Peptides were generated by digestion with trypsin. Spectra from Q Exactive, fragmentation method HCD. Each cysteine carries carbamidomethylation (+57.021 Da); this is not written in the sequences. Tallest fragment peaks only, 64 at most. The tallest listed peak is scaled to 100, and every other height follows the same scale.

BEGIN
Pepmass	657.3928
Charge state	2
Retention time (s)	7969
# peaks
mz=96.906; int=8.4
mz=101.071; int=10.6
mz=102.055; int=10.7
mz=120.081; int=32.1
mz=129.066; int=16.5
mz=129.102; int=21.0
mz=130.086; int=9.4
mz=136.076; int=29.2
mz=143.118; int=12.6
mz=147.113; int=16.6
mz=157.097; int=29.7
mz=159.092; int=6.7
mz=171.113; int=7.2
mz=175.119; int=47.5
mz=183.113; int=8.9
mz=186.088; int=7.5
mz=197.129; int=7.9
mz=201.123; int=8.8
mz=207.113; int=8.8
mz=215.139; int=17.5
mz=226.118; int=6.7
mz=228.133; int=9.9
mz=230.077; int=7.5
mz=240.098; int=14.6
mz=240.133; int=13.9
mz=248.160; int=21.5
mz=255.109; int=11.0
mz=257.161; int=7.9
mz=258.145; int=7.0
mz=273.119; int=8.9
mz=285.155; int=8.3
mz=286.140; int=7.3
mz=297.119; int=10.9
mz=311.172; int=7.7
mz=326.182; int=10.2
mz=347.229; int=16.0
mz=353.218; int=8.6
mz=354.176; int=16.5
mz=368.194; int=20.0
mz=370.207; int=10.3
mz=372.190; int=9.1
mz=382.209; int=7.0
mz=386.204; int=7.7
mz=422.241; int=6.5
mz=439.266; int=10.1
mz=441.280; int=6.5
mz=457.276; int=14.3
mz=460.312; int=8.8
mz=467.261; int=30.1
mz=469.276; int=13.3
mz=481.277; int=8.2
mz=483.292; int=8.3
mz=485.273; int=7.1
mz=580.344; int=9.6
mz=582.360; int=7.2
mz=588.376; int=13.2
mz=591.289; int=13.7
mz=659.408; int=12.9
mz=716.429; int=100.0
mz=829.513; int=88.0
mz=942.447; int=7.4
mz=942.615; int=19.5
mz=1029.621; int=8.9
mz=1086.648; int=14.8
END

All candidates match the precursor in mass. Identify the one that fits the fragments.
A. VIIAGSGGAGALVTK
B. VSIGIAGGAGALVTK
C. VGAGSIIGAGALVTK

Answer: C

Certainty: high, 99%
Marked peaks: {"101.07": "GA-CO internal", "129.07": "GA internal", "129.10": "a2", "130.09": "y1-NH3", "143.12": "IG-CO internal", "147.11": "y1", "157.10": "b2", "171.11": "IG internal", "183.11": "SI-H2O internal", "186.09": "GAG internal", "201.12": "SI internal", "228.13": "b3", "240.13": "GSI-H2O internal", "248.16": "y2", "257.16": "a4", "258.15": "GSI internal", "273.12": "GAGS internal", "285.16": "b4", "347.23": "y3", "354.18": "b5-H2O", "372.19": "b5", "457.28": "a6", "460.31": "y4", "467.26": "b6-H2O", "485.27": "b6", "580.34": "b7-H2O", "588.38": "y6", "659.41": "y7", "716.43": "y8", "829.51": "y9", "1029.62": "y11", "1086.65": "y12"}